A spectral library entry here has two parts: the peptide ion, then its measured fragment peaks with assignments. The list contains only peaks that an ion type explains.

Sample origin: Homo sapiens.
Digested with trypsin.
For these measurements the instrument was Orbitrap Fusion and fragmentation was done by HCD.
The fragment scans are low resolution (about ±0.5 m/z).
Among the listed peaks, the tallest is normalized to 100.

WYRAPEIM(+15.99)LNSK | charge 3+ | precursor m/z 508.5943
[129.1,52] y1-H2O|[136.1,55] imm Y|[159.1,100] imm W|[216.1,21] y2-H2O|[234.1,44] y2|[289.2,26] b4++|[331.2,18] y3-NH3|[348.3,41] y3|[393.4,24] b6-H2O++|[444.3,42] y4-NH3
[461.2,39] y4|[588.0,38] y10++|[608.3,47] y5|[660.5,42] y11-H2O++|[669.6,94] y11++|[689.5,34] b11++|[721.4,22] y6|[803.4,58] b6|[916.5,9] b7
Probability correct: 99%

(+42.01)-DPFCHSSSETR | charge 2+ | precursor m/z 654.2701
[158.0,16] b1|[175.1,35] y1|[255.2,9] b2|[276.1,7] y2|[393.3,7] y7-H2O++|[405.2,81] y3|[406.2,17] y3 isotope|[505.3,34] b4|[645.4,100] prec-H2O++|[803.4,89] y7
[804.4,27] y7 isotope|[1132.4,6] y10-H2O
Probability correct: 95%

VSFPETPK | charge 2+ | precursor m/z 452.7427
[120.2,29] imm F|[129.1,15] y1-H2O|[159.0,32] a2|[187.1,23] b2|[227.1,14] y2-NH3|[244.2,46] y2|[286.3,26] y5++|[316.2,7] b3-H2O|[327.2,7] y3-H2O|[328.1,23] y3-NH3
[345.2,25] y3|[474.3,10] y4|[553.3,17] y5-H2O|[571.3,100] y5|[572.3,26] y5 isotope|[700.3,6] y6-H2O|[718.4,36] y6|[719.3,13] y6 isotope|[740.4,4] b7-H2O|[787.3,5] y7-H2O
[805.4,41] y7|[806.4,19] y7 isotope
Probability correct: 99%

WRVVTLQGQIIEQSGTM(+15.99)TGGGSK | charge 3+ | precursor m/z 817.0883
[129.2,56] y1-H2O|[159.1,37] imm W|[217.1,32] y2-NH3|[442.4,53] b3 or b7++|[506.3,63] y6|[541.3,55] b4|[578.2,42] y12++|[642.3,62] b5|[755.5,63] b6 or y15++|[776.5,58] b13++
[898.4,99] y10|[1068.6,100] b9|[1069.6,66] b9 isotope|[1153.6,51] a10|[1155.3,95] y12|[1156.5,38] y12 isotope|[1181.6,75] b10|[1268.6,47] y13
Probability correct: 99%

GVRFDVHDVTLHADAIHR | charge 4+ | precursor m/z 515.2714
[129.1,12] a2|[175.1,36] y1|[288.2,8] b5++|[312.1,13] y2|[410.3,33] y7++|[462.4,57] y12+++|[463.8,74] b8++|[495.4,41] y13+++|[496.3,46] y4|[555.0,70] b10-H2O++
[575.3,100] b5|[576.3,40] b5 isotope|[611.4,60] y5|[624.5,45] y11++|[674.4,37] b6|[682.4,54] y6|[683.4,27] y6 isotope|[817.5,8] b15++|[819.4,16] y7|[820.4,10] y7 isotope
[926.5,6] b8|[927.4,3] b8 isotope|[932.4,3] y8|[1033.6,4] y9|[1221.6,2] b11-H2O|[1222.6,2] b11-NH3|[1239.6,4] b11
Probability correct: 99%